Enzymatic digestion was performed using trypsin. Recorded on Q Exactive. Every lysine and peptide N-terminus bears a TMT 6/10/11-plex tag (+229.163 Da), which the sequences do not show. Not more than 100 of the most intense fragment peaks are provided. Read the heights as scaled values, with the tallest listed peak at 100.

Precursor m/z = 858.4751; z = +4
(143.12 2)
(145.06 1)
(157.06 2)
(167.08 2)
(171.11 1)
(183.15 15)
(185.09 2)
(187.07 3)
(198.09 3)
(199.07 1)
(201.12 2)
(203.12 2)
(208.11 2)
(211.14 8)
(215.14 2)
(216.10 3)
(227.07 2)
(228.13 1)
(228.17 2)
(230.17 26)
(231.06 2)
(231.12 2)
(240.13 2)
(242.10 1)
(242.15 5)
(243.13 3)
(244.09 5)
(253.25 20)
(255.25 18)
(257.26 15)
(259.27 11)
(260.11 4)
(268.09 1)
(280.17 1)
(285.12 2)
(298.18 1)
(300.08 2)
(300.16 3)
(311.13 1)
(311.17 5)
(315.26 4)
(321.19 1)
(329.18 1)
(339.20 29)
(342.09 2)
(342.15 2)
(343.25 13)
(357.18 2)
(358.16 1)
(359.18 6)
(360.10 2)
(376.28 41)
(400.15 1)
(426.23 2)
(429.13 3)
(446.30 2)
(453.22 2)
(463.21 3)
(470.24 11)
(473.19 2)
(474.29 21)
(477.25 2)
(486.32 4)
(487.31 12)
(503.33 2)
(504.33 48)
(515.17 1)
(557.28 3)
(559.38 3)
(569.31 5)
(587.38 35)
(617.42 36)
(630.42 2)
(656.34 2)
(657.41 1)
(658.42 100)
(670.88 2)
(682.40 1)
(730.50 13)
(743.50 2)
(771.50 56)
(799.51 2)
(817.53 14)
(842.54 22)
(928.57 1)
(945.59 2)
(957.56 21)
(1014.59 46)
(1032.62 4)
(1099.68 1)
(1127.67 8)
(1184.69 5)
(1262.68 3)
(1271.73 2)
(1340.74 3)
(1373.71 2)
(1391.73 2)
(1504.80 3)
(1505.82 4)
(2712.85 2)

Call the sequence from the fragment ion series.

The 4+ precursor at m/z 858.4751 corresponds to a neutral mass of 3429.871 Da.

y ladder (C-terminus first), start = water + proton (19.018):
y1 376.28: +357.26 = K(+229.16)
y2 504.33: +128.05 = Q
y3 617.42: +113.09 = L/I
y4 730.50: +113.08 = L/I
y5 817.53: +87.03 = S
y6 945.59: +128.06 = Q
y7 1032.62: +87.03 = S
y9 1262.68: +230.06 = possibly D + D
y10 1391.73: +129.05 = E
y11 1504.80: +113.07 = L/I
Remainder from the last y ion to MH+: 1926.08 = a gap (residues unknown)

b series, N-terminal residue first, counted from a proton (1.007):
b1 343.25: +342.24 = L/I with the terminal +229.16
b2 474.29: +131.04 = M
b3 587.38: +113.09 = L/I
b4 658.42: +71.04 = A
b5 771.50: +113.08 = L/I
b6 842.54: +71.04 = A
b7 957.56: +115.02 = D
b8 1014.59: +57.03 = G
b9 1127.67: +113.08 = L/I
b10 1184.69: +57.02 = G
b11 1271.73: +87.04 = S

b 1271.73 plus y 1504.80 differs from the neutral mass plus two protons by 655.36 = a gap (residues unknown)

Sequence with mass gaps: LMLALADGLGS<gap 655.36>LE<gap 230.06>SQSLLQK. L is written for L/I.

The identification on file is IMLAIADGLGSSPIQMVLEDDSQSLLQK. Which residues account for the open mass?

- SPIQMV: calculated 655.336, observed 655.36
- DD: calculated 230.054, observed 230.06
The whole peptide comes to 3429.850 Da, against 3429.871 measured.

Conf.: confident
Peak labels: 143.12 GL-CO internal; 145.06 GS internal; 167.08 SP-H2O internal; 171.11 GL internal; 183.15 PI-CO internal; 185.09 SP internal; 187.07 AD internal; 198.09 SQ-H2O internal; 201.12 SL internal; 203.12 MV-CO internal; 211.14 PI internal; 215.14 LE-CO internal; 216.10 SQ internal; 228.13 GLG internal; 230.17 tag ion; 231.06 DD internal; 231.12 MV internal; 242.15 IQ internal; 243.13 LE internal; 244.09 ADG internal; 260.11 QM internal; 280.17 SPI-H2O internal; 298.18 SPI internal; 300.16 IAD internal; 311.17 QSL-H2O internal; 315.26 a1; 329.18 QSL internal; 339.20 PIQ internal; 342.09 EDD-H2O internal; 343.25 b1; 357.18 IADG internal; 358.16 LED internal; 359.18 QMV internal; 360.10 EDD internal; 376.28 y1; 426.23 SPIQ internal; 446.30 a2; 470.24 PIQM internal; 473.19 LEDD internal; 474.29 b2; 486.32 y2-H2O; 487.31 y2-NH3; 504.33 y2; 559.38 a3; 569.31 PIQMV internal; 587.38 b3; 617.42 y3; 630.42 a4; 658.42 b4; 682.40 PIQMVL internal; 730.50 y4; 743.50 a5; 771.50 b5; 817.53 y5; 842.54 b6; 928.57 y6-NH3; 945.59 y6; 957.56 b7; 1014.59 b8; 1032.62 y7; 1099.68 a9; 1127.67 b9; 1184.69 b10; 1262.68 y9; 1271.73 b11; 1340.74 b12-H2O; 1373.71 y10-H2O; 1391.73 y10; 1504.80 y11